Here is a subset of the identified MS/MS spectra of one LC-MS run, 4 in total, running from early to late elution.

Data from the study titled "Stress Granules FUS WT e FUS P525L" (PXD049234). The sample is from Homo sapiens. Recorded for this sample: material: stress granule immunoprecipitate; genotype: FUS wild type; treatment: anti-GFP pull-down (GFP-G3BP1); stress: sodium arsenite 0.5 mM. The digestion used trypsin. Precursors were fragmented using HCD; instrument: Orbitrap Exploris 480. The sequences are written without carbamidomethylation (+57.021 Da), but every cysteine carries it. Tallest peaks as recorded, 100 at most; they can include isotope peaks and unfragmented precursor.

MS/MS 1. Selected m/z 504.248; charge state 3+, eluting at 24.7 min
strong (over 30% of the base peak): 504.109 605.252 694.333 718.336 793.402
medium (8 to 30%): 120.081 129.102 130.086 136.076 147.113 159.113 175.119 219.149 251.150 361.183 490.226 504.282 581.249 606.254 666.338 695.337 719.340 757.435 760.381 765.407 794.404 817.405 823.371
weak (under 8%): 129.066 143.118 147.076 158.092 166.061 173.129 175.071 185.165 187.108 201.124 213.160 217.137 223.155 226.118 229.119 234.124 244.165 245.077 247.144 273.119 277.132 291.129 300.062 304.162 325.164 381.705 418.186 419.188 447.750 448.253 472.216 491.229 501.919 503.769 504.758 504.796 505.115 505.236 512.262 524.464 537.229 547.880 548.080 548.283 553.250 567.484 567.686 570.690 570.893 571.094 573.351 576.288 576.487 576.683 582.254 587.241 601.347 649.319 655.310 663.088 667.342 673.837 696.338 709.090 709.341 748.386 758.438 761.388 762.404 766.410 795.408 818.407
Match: RCTYLVLDEADR
Certainty: 0.99
Mods: only the fixed ones
Monoisotopic mass: 1509.7246 Da
Organism: Homo sapiens
Neutral mass: 1509.722 Da
Marked peaks:
136.08: Y immonium
158.09: y1-17
175.12: y1
185.17: internal LV-28
201.12: internal LD-28
213.16: internal LV
229.12: internal LD
245.08: internal DE
273.12: y2-17
291.13: b4^2
361.18: y3
418.19: b3
419.19: b3 M+1
472.22: y4-18
490.23: y4
491.23: y4 M+1
581.25: b4
582.25: b4 M+1
587.24: y5-18
605.25: y5
606.25: y5 M+1
666.34: a5
667.34: a5 M+1
694.33: b5
695.34: b5 M+1
696.34: b5 M+2
718.34: y6
719.34: y6 M+1
765.41: a6
766.41: a6 M+1
793.40: b6
794.40: b6 M+1
795.41: b6 M+2
817.41: y7
818.41: y7 M+1

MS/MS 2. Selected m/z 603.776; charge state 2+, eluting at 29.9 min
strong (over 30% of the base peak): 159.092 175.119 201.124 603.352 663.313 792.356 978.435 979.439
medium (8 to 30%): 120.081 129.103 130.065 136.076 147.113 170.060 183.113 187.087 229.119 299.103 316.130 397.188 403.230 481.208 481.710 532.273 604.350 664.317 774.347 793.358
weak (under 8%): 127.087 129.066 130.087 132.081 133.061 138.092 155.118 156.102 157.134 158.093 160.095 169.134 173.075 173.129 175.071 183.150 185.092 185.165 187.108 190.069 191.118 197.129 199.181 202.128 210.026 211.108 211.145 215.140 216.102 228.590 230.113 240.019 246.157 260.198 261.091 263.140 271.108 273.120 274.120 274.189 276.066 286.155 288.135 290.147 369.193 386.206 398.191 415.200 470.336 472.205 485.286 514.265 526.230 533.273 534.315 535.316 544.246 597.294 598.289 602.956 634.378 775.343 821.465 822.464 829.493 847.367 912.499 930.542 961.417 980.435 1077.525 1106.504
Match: EVWEMELDR
Certainty: 0.99
Mods: none
Monoisotopic mass: 1205.5387 Da
Organism: Homo sapiens
Neutral mass: 1205.537 Da
Marked peaks:
158.09: y1-17
159.09: W immonium
160.10: W immonium M+1
175.12: y1
201.12: a2
202.13: a2 M+1
211.11: b2-18
229.12: b2
261.09: internal EM
273.12: y2-17
286.16: internal VW
288.14: internal WE-28
290.15: y2
316.13: internal WE
386.21: y3-17
397.19: b3-18
398.19: b3-18 M+1
403.23: y3
415.20: b3
481.21: y7-17^2
481.71: y7-17^2 M+1
514.27: y4-18
526.23: b4-18
532.27: y4
533.27: y4 M+1
544.25: b4
663.31: y5
664.32: y5 M+1
774.35: y6-18
792.36: y6
793.36: y6 M+1
961.42: y7-17
978.44: y7
979.44: y7 M+1
980.44: y7 M+2

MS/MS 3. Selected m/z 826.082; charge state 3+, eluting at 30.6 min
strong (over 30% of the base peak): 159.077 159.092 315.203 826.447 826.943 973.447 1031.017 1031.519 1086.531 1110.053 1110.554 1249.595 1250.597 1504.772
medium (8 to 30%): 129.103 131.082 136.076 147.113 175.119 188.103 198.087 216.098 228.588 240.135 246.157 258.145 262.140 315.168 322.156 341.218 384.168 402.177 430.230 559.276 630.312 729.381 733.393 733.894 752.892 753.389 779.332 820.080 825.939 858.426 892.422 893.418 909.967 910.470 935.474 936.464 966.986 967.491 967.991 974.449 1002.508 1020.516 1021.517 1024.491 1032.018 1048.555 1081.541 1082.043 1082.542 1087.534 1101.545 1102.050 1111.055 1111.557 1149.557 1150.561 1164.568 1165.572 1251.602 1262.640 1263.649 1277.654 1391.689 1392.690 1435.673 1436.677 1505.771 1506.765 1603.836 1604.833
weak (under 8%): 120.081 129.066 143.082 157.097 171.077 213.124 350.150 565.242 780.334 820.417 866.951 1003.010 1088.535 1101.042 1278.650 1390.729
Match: TGVGTGANSQVLEIEKLNETMER
Certainty: 0.99
Mods: none
Monoisotopic mass: 2475.2275 Da
Organism: Homo sapiens
Neutral mass: 2475.224 Da
Marked peaks:
131.08: a2
159.08: b2
175.12: y1
198.09: internal GTG-18
216.10: internal GTG
240.14: b3-18
258.15: b3
315.17: b4
341.22: internal QVL
752.89: y12^2
753.39: y12^2 M+1
779.33: y6
780.33: y6 M+1
820.08: precursor-18^3
820.42: precursor-18^3 M+1
892.42: y7
893.42: y7 M+1
909.97: y15^2
910.47: y15^2 M+1
966.99: y16^2
967.49: y16^2 M+1
967.99: y16^2 M+2
1002.51: y17^2
1003.01: y17^2 M+1
1020.52: y8
1021.52: y8 M+1
1031.02: y18^2
1031.52: y18^2 M+1
1032.02: y18^2 M+2
1081.54: y19^2
1082.04: y19^2 M+1
1082.54: y19^2 M+2
1101.04: y20-18^2
1101.55: y20-17^2
1102.05: y20-17^2 M+1
1110.05: y20^2
1110.55: y20^2 M+1
1111.06: y20^2 M+2
1111.56: y20^2 M+3
1149.56: y9
1150.56: y9 M+1
1262.64: y10
1263.65: y10 M+1
1391.69: y11
1392.69: y11 M+1
1504.77: y12
1505.77: y12 M+1
1506.77: y12 M+2
1603.84: y13
1604.83: y13 M+1

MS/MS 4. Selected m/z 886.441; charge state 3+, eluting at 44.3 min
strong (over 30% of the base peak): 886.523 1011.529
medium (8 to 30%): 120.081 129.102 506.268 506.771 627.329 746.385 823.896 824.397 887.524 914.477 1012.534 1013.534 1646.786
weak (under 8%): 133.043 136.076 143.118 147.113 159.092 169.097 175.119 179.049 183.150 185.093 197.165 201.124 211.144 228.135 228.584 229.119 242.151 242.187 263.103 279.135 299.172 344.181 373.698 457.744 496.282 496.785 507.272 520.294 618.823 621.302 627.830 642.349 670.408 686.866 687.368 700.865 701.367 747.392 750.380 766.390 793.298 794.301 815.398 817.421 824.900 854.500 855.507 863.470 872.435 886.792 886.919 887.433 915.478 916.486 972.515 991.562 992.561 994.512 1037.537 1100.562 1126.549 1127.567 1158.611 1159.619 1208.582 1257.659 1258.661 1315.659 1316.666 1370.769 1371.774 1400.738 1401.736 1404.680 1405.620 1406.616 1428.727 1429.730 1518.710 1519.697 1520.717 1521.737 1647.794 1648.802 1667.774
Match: KLGIDDLVHFDFMDPPAPETLMR
Certainty: 0.99
Mods: none
Monoisotopic mass: 2656.3029 Da
Organism: Homo sapiens
Neutral mass: 2656.301 Da
Marked peaks:
120.08: F immonium
169.10: internal PA
175.12: y1
201.12: internal ID-28
229.12: internal ID
242.19: b2
263.10: internal FD
344.18: internal ETL
373.70: y6^2
457.74: y8^2
496.28: b9^2
496.79: b9^2 M+1
506.27: y9^2
506.77: y9^2 M+1
507.27: y9^2 M+2
520.29: y4
618.82: b11-17^2
627.33: b11^2
627.83: b11^2 M+1
642.35: b6
700.87: b12^2
701.37: b12^2 M+1
746.39: y6
747.39: y6 M+1
766.39: b13^2
815.40: b14-17^2
817.42: y7
823.90: b14^2
824.40: b14^2 M+1
824.90: b14^2 M+2
854.50: b8
855.51: b8 M+1
872.44: b15^2
914.48: y8
915.48: y8 M+1
916.49: y8 M+2
991.56: b9
992.56: b9 M+1
994.51: y9-17
1011.53: y9
1012.53: y9 M+1
1126.55: y10
1208.58: y21^2
1400.74: b12
1401.74: b12 M+1
1404.68: y12
1519.70: y13
1646.79: b14
1647.79: b14 M+1
1648.80: b14 M+2
Likely interfering peptide: INALTAASEAACLIVSVDETIKNPR/3 at m/z 886.14, with b2 228.14, b3 299.17, y8 972.52, b11 1013.53, y10 1158.61, y12 1370.77